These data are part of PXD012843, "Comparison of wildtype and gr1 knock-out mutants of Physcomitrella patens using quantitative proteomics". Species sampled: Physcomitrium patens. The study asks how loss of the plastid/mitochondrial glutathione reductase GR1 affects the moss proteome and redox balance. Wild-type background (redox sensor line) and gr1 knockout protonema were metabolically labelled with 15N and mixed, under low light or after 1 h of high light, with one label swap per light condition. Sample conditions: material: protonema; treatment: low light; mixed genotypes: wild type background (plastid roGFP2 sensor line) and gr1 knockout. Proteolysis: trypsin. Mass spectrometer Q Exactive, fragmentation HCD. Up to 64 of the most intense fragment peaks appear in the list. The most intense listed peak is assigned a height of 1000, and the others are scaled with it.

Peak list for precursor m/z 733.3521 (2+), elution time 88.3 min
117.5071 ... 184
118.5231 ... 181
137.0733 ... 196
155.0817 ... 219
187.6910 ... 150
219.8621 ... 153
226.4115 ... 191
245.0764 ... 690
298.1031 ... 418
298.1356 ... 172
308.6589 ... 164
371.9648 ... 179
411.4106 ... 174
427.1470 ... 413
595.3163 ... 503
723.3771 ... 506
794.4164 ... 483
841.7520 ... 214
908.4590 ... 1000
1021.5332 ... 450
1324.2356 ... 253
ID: EADELNAQTGYVR
Chance of being right: 90%
Theoretical neutral mass: 1464.6845 Da | Share of listed intensity explained: 65% | Backbone bonds with an ion: 5 of 12 | Protein match: Glucose-6-phosphate 1-dehydrogenase (LOC112276726, A0A2K1IG21) | Measured neutral mass: 1464.690 Da
Peak annotations: y8 = 908.46 | int. DE = 245.08 | y6 = 723.38 | y5 = 595.32 | y7 = 794.42 | y9 = 1021.53 | b3-H2O = 298.10 | b4-H2O = 427.15